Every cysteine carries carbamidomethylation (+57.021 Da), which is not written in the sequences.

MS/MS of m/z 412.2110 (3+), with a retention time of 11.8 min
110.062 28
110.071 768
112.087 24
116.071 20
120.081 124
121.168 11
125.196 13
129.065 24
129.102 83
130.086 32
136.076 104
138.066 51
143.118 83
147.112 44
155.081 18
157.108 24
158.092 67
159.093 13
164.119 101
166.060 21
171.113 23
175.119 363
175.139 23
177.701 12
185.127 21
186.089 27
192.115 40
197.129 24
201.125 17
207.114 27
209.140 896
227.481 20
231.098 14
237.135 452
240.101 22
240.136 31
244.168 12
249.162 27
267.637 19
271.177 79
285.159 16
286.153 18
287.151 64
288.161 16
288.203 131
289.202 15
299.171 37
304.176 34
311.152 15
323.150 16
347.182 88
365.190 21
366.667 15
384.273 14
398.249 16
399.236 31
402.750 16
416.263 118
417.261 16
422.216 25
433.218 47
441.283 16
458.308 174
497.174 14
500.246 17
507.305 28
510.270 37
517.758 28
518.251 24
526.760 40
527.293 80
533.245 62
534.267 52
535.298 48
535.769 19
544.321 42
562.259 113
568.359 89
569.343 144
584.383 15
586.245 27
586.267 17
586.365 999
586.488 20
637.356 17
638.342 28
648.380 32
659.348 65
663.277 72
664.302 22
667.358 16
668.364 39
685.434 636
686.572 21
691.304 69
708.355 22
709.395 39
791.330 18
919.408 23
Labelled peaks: y1 175.119, y2 288.203, y3 416.263, y4 544.321, y7+++ 311.152, b2 304.176, b3 433.218, b4 562.259, b5 691.304, y1-H2O 157.108, y1-NH3 158.092, y2-NH3 271.177, y3-H2O 398.249, y3-NH3 399.236, y4-NH3 527.293, y8-NH3++ 535.769, b2-NH3 287.151, a4 534.267, R-NH3 immonium 112.087, F immonium 120.081
Best hit: FREEEQQLR
Estimated confidence: 0.99
Close rivals: none
Chemical formula: C52H83N17O18; Calculated mass: 1233.6102 Da; Share of listed intensity explained: 19%; Bonds covered: 7 of 8; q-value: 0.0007; Taxon: Bos taurus; Measured neutral mass: 1233.611 Da; Residues the ladder does not order: F1-R2

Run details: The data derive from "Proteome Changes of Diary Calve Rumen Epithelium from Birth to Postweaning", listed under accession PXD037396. organism=Bos taurus. The sample: strain: Holstein; material: rumen epithelium. Proteins were cut into peptides with trypsin. The instrument was Q Exactive HF, and the fragmentation method was HCD.